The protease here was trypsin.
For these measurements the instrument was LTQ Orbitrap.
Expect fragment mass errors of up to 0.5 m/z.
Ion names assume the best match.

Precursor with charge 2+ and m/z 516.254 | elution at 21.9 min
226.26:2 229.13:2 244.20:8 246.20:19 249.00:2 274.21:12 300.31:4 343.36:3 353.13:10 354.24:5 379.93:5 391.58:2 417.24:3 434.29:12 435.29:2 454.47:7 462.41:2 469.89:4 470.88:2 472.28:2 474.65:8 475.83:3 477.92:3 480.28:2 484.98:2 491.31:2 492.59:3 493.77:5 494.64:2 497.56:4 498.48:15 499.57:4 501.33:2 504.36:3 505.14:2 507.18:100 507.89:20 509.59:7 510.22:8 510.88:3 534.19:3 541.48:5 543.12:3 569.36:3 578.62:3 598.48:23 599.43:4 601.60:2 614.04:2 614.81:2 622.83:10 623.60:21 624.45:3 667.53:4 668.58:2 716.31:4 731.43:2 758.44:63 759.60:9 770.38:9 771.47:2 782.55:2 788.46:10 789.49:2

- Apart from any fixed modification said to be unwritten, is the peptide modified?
  Yes - carbamidomethylation on C1 and carbamidomethylation on C3.

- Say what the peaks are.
  244.20 = y(2), 454.47 = y(4), 541.48 = y(5), 598.48 = y(6), 758.44 = y(7), 274.21 = b(2), 434.29 = b(3), 491.31 = b(4), 788.46 = b(7), 226.26 = y(2)-H2O, 770.38 = b(7)-H2O, 246.20 = a(2), 507.18 = p-H2O++, 435.29 = b(3) 13C, 599.43 = y(6) 13C, 759.60 = y(7) 13C, 771.47 = b(7)-H2O 13C, 789.49 = b(7) 13C

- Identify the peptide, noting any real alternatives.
  C[+57.0215]LC[+57.0215]GSPLPK
Confidence: 99%

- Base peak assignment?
  It is p-H2O++ at m/z 507.18: the whole peptide after loss of water.

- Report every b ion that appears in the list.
  b2, b3, b4 and b7.